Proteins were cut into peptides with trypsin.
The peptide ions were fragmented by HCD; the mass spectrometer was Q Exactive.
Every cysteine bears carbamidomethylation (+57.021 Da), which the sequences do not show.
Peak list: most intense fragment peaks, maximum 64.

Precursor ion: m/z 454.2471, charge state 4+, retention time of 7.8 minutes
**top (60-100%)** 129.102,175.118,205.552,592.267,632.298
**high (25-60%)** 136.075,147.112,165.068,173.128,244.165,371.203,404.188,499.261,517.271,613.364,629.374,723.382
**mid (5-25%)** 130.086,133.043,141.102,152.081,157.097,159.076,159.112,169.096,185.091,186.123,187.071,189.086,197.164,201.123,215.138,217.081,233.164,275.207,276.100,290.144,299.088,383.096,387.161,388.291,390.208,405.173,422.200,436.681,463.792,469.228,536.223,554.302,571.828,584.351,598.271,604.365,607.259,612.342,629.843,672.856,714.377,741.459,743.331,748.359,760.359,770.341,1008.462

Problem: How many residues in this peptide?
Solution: Residues: 18.

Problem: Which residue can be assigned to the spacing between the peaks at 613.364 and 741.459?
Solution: Taking the difference yields 128.095, in agreement with lysine (K), residue mass 128.095.

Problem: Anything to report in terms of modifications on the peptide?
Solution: No reportable modification.

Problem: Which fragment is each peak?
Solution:
129.10,y_1-H2O
723.38,y_14++
613.36,y_6
147.11,y_1
141.10,a_2
130.09,y_1-NH3
463.79,y_9++
672.86,y_13++
571.83,y_11++
169.10,b_2
741.46,y_7
159.11,y_3++
714.38,y_14-H2O++

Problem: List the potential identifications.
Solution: APSLTSDSEGKKPAQAVK 0.99

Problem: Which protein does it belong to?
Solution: Protein transport protein Sec16A (Sec16a, E9QAT4), residues 2099 to 2116.

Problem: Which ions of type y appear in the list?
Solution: y1, y3, y6, y7, y9, y11, y13 and y14.

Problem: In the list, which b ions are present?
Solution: b2.